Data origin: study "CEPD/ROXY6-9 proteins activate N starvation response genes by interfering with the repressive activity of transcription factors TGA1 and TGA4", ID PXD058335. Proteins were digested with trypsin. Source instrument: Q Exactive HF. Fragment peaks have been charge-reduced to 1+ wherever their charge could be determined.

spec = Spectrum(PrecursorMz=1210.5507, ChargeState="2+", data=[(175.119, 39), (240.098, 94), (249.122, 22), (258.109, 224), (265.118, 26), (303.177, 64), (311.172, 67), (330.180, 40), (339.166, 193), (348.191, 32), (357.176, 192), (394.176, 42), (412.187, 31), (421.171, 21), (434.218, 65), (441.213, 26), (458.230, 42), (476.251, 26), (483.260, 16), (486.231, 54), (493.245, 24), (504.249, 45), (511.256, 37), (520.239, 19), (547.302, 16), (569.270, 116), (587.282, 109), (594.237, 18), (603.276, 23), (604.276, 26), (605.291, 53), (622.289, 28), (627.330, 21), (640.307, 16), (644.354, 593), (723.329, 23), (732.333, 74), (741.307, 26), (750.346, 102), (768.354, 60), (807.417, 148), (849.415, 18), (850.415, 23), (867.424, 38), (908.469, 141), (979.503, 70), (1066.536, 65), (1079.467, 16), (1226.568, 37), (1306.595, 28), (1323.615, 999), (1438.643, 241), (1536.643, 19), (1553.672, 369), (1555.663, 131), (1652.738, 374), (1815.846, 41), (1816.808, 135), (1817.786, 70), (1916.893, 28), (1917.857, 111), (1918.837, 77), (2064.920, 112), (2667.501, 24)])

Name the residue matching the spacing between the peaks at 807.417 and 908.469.
Difference 101.052, in line with threonine (T) (residue mass 101.048).

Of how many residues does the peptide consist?
Its length is 20 residues.

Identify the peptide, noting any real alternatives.
EQVFTYVDDPC[Carbamidomethyl]SATYPLMQR
Estimated probability: 0.99
Alternatives: none

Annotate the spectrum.
y1 at 175.12, y2 at 303.18, y3 at 434.22, y4 at 547.30, y5 at 644.35, y6 at 807.42, y7 at 908.47, y8 at 979.50, y9 at 1066.54, y10 at 1226.57, y11 at 1323.62, y12 at 1438.64, y13 at 1553.67, y14 at 1652.74, b2 at 258.11, b3 at 357.18, b4 at 504.25, b5 at 605.29, b6 at 768.35, b7 at 867.42, y5-NH3 at 627.33, y11-NH3 at 1306.60, y13-NH3 at 1536.64, b2-H2O at 240.10, b3-H2O at 339.17, b4-H2O at 486.23, b5-H2O at 587.28, b6-H2O at 750.35, b7-H2O at 849.42, b9-H2O at 1079.47, a4 at 476.25, int. FT at 249.12, int. TY at 265.12, int. VFT-H2O at 330.18, int. VFT at 348.19, int. FTY-H2O at 394.18, int. FTY at 412.19, int. VFTY at 511.26